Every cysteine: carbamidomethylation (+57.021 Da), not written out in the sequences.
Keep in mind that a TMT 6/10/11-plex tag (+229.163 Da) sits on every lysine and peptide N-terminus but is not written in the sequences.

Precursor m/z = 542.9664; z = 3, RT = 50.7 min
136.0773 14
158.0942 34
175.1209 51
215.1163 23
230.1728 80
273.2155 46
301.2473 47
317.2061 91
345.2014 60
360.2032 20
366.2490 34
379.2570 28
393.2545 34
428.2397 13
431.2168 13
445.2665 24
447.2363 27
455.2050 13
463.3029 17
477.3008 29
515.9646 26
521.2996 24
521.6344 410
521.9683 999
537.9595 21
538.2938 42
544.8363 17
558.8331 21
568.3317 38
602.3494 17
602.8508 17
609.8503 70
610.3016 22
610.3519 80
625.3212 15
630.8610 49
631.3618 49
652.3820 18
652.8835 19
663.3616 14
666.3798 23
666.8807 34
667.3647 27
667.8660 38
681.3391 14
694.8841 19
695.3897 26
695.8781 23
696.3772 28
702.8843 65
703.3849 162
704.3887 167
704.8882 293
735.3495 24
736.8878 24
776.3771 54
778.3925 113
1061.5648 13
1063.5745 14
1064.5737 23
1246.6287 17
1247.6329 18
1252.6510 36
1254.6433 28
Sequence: DM(ox)KPAYSGAGR
Confidence in the match: 90%
Modified residues: oxidation on M2 | Formula: C64[13C]8H117N17[15N]2O21S | Monoisotopic mass: 1625.8601 Da | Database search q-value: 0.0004 | Organism: Desulfitobacterium hafniense | Precursor neutral mass: 1625.877 Da | Residues whose order the peaks leave open: G8-G10
Assigned peaks: 136.0773 is Imm-Y | 158.0942 is y1-NH3 | 175.1209 is y1 | 215.1163 is y2-NH3 | 230.1728 is tag ion | 317.2061 is a1 | 345.2014 is b1 | 360.2032 is y4 | 428.2397 is b2-CH4SO | 447.2363 is y5 | 521.6344 is prec-CH4SO+++ | 568.3317 is y9++ | 610.3016 is y6 | 681.3391 is y7 | 778.3925 is y8

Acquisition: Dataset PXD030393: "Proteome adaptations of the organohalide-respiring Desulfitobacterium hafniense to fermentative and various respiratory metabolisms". Sample organism: Desulfitobacterium hafniense DCB-2. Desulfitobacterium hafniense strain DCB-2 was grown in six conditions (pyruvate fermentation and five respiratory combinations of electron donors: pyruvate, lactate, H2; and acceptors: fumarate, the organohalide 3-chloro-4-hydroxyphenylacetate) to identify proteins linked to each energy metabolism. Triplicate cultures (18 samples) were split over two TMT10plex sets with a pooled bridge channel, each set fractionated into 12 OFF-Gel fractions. Sample conditions: strain: DCB-2; material: cells; extract: OFF-Gel peptide fraction; fraction: 12. Cleaved with trypsin. Instrument and fragmentation method: Orbitrap Fusion Lumos, HCD.